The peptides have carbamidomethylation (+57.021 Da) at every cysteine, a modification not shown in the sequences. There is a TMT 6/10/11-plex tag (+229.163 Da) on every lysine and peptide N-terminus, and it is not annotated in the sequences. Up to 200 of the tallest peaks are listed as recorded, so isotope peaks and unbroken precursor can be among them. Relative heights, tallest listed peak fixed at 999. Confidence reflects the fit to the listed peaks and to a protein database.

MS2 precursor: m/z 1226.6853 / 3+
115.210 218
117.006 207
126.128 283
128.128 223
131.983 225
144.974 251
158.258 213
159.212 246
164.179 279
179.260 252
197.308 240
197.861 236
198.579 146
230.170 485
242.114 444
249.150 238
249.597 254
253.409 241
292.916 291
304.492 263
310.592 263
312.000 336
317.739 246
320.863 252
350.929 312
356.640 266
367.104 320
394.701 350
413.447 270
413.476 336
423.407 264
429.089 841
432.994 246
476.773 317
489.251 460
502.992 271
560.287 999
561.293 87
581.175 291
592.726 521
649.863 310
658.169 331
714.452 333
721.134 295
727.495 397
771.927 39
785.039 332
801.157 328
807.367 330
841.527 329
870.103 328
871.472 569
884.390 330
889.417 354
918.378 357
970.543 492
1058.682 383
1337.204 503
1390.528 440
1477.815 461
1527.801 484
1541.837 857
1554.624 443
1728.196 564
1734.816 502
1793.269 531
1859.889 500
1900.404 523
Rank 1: SGDAPITVSQLGTAYVSATTGAVATALGLNALTK (confidence 0.60)
Identified fragments:
- reporter ion, 126.128
- reporter ion, 128.128
- intact tag, 230.170
- b(3), 489.251
- b(4), 560.287
- b(4) isotope, 561.293
- b(7), 871.472
- b(8), 970.543
- y(8), 1058.682

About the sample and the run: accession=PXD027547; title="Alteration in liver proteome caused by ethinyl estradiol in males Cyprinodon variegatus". In terms of species, the sample is from Cyprinodon variegatus. Sample conditions: run type: fraction series; material: liver; sex: male; TMT mix: 5 ethinyl estradiol 100 ng/L pools and 5 solvent control (DMSO) pools; time: 7 days exposure. Proteins were subjected to digestion with trypsin. Instrument | LTQ Orbitrap Elite.